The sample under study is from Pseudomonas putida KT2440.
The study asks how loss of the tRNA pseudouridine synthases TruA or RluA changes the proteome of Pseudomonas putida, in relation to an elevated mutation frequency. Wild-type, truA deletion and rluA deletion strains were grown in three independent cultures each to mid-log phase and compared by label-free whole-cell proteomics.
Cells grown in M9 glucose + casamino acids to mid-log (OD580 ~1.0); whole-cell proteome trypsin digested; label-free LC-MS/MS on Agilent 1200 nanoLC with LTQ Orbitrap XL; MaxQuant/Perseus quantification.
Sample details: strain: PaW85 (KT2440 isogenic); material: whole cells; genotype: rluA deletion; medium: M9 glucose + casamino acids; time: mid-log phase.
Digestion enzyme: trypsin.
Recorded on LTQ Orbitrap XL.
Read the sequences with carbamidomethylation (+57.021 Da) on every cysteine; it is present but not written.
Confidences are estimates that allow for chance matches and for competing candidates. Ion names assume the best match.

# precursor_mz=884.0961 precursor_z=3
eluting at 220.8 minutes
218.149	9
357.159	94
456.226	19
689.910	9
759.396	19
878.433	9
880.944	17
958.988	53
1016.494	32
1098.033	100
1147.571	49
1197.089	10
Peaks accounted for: 759.396 (y12 2+), 880.944 (y15 2+ +GAD), 958.988 (y17 2+ +GV), 1016.494 (y18 2+ +D), 1098.033 (y19 2+ +Y), 1147.571 (y20 2+ +V), 1197.089 (y21 2+ +V), 357.159 (b3 +CPV), 456.226 (b4 +V), 878.433 (precursor-NH3 3+)
Leading candidate: CPVVYDGVGADTWLTSLDCLRPR, 0.90
Mods: only the fixed ones; Chemical formula: C115H180N32O36S2; Share of listed intensity explained: 96%; Bonds covered: 7 of 22; Residues the ladder does not order: C1-P2, G7-V8, G9-D11, T12-R23